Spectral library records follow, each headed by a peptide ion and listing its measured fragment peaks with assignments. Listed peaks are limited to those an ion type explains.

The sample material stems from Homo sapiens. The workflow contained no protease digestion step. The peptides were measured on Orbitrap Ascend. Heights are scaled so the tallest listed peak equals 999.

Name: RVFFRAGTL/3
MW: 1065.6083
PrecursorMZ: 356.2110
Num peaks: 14
120.081 175 b2-NH3++
132.102 64 y1
228.182 30 a2
256.177 49 b2
550.314 57 b4
689.390 50 b5-NH3
706.415 151 b5
760.429 24 b6-NH3
777.455 27 b6
817.452 23 b7-NH3
834.479 190 b7
907.526 999 a8
917.511 263 b8-H2O
935.519 114 b8
ID confidence: 99%

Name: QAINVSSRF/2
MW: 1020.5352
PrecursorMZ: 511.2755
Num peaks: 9
182.093 179 b2-H2O
409.220 181 y3
496.253 821 y4
595.321 370 y5
692.332 148 y6-NH3
709.364 999 y6
822.447 909 y7
856.464 237 b8
893.484 200 y8
ID confidence: 99%

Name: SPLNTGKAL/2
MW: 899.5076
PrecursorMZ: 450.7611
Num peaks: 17
132.102 204 y1
157.097 636 a2
185.092 325 b2
203.139 202 y2
280.165 121 b3-H2O
298.176 178 b3
358.210 122 internal-TGKA
388.255 181 y4
489.302 345 y5
585.336 229 y6-H2O
586.325 171 y6-NH3
603.346 916 y6
699.406 164 y7-NH3
716.435 582 y7
769.421 158 b8
813.483 999 y8
900.516 715 precursor
ID confidence: 99%